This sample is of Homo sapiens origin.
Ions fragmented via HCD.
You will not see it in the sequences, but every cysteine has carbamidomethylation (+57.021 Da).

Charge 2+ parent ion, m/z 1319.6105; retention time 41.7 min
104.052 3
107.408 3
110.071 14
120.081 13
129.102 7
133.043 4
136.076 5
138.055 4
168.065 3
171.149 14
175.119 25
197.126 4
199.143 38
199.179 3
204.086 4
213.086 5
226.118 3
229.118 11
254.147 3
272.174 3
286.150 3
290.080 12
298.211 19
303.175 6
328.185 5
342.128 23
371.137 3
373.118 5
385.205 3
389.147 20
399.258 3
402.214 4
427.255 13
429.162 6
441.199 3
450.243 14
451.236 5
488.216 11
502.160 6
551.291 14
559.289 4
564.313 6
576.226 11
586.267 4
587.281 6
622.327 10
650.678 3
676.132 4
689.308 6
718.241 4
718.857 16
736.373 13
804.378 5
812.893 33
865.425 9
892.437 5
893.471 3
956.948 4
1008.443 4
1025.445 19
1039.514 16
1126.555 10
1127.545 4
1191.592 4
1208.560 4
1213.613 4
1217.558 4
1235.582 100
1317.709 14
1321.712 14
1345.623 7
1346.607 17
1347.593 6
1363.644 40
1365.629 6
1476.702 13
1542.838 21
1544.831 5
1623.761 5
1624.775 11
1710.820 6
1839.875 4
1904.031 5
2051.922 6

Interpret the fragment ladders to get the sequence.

The precursor is at m/z 1319.6105, its charge is 2+, and its neutral mass is 2637.206 Da.

With water plus a proton (19.018) as the starting point, the y ladder from the C-terminus reads:
y1 175.119: +156.101 = R
y2 303.175: +128.056 = Q
y3 450.243: +147.068 = F
y4 551.291: +101.048 = T
y5 622.327: +71.036 = A
y6 736.373: +114.046 = N
y7 865.425: +129.052 = E
y8 1025.445: +160.020 = C(+57.02)
y10 1235.582: +210.137 = possibly L/I + P
y11 1363.644: +128.062 = Q
y ion 1710.820: +347.176 = a gap, left open
y ion 1839.875: +129.055 = E
Going from the last y ion to the whole peptide (MH+): 798.34 = a gap, left open

Here is the b series, read from the N-terminus and starting from a proton (1.007):
b2 199.143: +198.136 = a mass that would fit V + V
b3 298.211: +99.068 = V
b4 427.255: +129.044 = E
b5 587.281: +160.026 = C(+57.02)

Given the precursor mass, the b ion at 587.281 and the y ion at 1839.875 break bonds that are 212.07 apart: possibly D + P

These singly charged ions give only part of the sequence: [198.136]VEC[212.07]E[347.176]Q[210.137]CENATFQR.

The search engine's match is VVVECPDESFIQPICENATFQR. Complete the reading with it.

The gap of 198.136 is VV, calculated 198.137.
The gap of 212.07 is PD, calculated 212.080.
The gap of 347.176 is SFI, calculated 347.185.
The gap of 210.137 is PI, calculated 210.137.
Calculated mass 2637.220 Da; observed 2637.206 Da.

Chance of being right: 99%
Peak assignments: 120.081 (immonium F), 133.043 (immonium C(cam)), 171.149 (a2), 175.119 (y1), 199.143 (b2), 213.086 (internal PD), 226.118 (internal QP), 229.118 (internal VE), 286.150 (y2-NH3), 290.080 (internal EC), 298.211 (b3), 303.175 (y2), 328.185 (internal VVE), 342.128 (internal PDE), 371.137 (internal VEC-H2O), 373.118 (internal CPD), 389.147 (internal VEC), 399.258 (a4), 427.255 (b4), 429.162 (internal PDES), 450.243 (y3), 488.216 (internal VVEC), 502.160 (internal ECPD), 551.291 (y4), 559.289 (a5), 576.226 (internal PDESF), 587.281 (b5), 622.327 (y5), 689.308 (internal PDESFI), 736.373 (y6), 865.425 (y7), 1025.445 (y8), 1217.558 (y10-H2O), 1235.582 (y10), 1345.623 (y11-H2O), 1346.607 (y11-NH3), 1363.644 (y11), 1476.702 (y12), 1710.820 (y14), 1839.875 (y15), 2051.922 (y17)